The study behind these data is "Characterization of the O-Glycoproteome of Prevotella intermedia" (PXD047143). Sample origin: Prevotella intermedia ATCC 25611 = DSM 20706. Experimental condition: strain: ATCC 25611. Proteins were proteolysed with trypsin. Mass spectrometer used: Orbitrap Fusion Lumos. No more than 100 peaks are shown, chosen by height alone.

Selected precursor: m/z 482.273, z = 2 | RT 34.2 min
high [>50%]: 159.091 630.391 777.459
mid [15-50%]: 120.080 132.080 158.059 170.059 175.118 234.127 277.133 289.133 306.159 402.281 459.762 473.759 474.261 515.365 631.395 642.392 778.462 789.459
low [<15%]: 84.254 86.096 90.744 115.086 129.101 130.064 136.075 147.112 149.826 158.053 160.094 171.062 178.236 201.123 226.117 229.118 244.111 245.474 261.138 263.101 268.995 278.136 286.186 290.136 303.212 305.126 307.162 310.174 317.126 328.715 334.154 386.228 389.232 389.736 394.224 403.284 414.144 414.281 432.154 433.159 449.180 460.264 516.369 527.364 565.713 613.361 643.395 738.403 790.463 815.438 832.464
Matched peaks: 630.391 -> y5, 159.091 -> W immonium, 777.459 -> y6, 515.365 -> y4, 631.395 -> y5 13C, 306.159 -> a2, 175.118 -> y1, 778.462 -> y6 13C, 474.261 -> prec-NH3(2+) 13C, 473.759 -> prec-NH3(2+), 120.080 -> F immonium, 402.281 -> y3, 86.096 -> L/I immonium, 160.094 -> W immonium 13C, 334.154 -> b2, 307.162 -> a2 13C, 613.361 -> y5-NH3, 303.212 -> y2, 229.118 -> internal-DI, 389.232 -> y6(2+), 286.186 -> y2-NH3, 516.369 -> y4 13C, 449.180 -> b3, 201.123 -> internal-DI-CO, 389.736 -> y6(2+) 13C, 403.284 -> y3 13C, 263.101 -> internal-FD
Sequences that fit:
* WFDIVKR	99%
Modifications: none | Elemental formula: C47H70N12O10 | Monoisotopic mass: 962.5338 Da | Bond coverage: 6 of 6 | Residues whose order the peaks leave open: none